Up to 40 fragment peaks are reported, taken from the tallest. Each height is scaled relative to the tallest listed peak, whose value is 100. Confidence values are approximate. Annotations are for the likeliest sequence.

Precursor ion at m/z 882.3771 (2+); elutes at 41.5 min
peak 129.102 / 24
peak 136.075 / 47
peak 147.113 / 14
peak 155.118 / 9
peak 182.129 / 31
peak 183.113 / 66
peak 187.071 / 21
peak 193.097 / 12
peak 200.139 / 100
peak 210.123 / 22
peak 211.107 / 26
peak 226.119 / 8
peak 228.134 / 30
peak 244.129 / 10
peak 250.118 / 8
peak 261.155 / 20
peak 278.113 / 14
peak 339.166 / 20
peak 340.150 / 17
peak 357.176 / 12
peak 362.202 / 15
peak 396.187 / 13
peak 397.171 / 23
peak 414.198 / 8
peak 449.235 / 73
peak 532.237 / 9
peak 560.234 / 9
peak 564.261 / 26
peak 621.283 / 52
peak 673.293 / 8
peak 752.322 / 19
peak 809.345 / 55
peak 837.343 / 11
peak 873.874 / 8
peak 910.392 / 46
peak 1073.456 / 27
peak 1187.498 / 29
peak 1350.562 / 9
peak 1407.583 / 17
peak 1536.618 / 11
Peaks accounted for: 147.113 -> y(1), 261.155 -> y(2), 362.202 -> y(3), 449.235 -> y(4), 564.261 -> y(5), 621.283 -> y(6), 752.322 -> y(7), 809.345 -> y(8), 910.392 -> y(9), 1073.456 -> y(10), 1187.498 -> y(11), 1350.562 -> y(12), 1407.583 -> y(13), 1536.618 -> y(14), 228.134 -> b(2), 357.176 -> b(3), 414.198 -> b(4), 129.102 -> y(1)-18, 244.129 -> y(2)-17, 210.123 -> b(2)-18, 211.107 -> b(2)-17, 339.166 -> b(3)-18, 340.150 -> b(3)-17, 396.187 -> b(4)-18, 397.171 -> b(4)-17, 560.234 -> b(5)-17, 673.293 -> b(6)-18, 837.343 -> b(7)-17, 200.139 -> a(2), 873.874 -> prec-17^2, 187.071 -> EG internal, 250.118 -> YN-28 internal, 278.113 -> YN internal, 136.075 -> Y immonium
ID: QVEGYNYTGMGN(+0.98)STNK, very strong
Elemental formula: C73H110N20O29S | Calculated mass: 1762.7468 Da | Error: -4.1 ppm | Matched intensity: 86%

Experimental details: Species sampled: Homo sapiens. Sample details: clinical group: histologically normal; time: adult; material: B cells; extract: basic reversed-phase peptide fractionation; method: basic reversed-phase fractionation, LTQ Orbitrap Elite; fraction: 22. Method used for fragmentation: HCD.